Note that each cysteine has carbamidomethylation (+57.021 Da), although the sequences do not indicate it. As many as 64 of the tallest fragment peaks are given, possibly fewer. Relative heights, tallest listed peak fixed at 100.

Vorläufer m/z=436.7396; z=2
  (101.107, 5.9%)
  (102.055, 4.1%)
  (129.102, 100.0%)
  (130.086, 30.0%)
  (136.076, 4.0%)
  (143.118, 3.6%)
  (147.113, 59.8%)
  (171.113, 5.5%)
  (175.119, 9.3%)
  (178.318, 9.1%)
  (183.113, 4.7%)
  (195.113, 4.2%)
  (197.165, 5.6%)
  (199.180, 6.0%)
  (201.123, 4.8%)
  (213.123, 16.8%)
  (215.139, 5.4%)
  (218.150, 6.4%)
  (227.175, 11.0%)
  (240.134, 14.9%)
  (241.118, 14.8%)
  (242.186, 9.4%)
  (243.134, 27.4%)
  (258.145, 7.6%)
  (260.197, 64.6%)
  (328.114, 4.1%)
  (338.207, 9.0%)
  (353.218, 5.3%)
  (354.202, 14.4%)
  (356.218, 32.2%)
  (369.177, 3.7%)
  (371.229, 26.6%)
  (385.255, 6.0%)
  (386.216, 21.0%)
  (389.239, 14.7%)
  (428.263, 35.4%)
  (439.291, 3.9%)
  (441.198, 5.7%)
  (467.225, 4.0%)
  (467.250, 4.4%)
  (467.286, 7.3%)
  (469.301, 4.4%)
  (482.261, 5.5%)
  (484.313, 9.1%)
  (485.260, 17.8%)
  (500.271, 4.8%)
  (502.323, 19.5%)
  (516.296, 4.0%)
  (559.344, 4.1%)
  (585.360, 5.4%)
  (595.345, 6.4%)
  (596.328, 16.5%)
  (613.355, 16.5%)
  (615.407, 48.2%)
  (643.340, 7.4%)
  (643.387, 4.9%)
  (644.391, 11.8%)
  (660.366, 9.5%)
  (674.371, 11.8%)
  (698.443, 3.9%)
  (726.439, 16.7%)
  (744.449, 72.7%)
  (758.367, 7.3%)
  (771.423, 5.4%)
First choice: TPDDIIAK
ID confidence: likely
Runners-up: TPDEVIAK - long shot
Measured neutral mass: 871.465 Da
Peak labels, assuming the first: 129.102 is y1-H2O | 147.113 is y1 | 130.086 is y1-NH3 | 386.216 is y7 2+ | 674.371 is y6 | 218.150 is y2 | 101.107 is imm(K) | 171.113 is a2 | 771.423 is y7 | 201.123 is y2-NH3 | 559.344 is y5
Probable second peptide in the scan: KELLELK (2+), giving 258.145 is b2 | 260.197 is y2 | 371.229 is b3 | 389.239 is y3 | 484.313 is b4 | 502.323 is y4 | 613.355 is b5 | 615.407 is y5 | 726.439 is b6 | 744.449 is y6

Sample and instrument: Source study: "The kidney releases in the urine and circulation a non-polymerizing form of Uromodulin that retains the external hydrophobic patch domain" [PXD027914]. Experimental condition: organism: Homo sapiens; method: Orbitrap Fusion Lumos, trypsin digest, EThcD. Digestion was done with trypsin. Peptides were fragmented with HCD.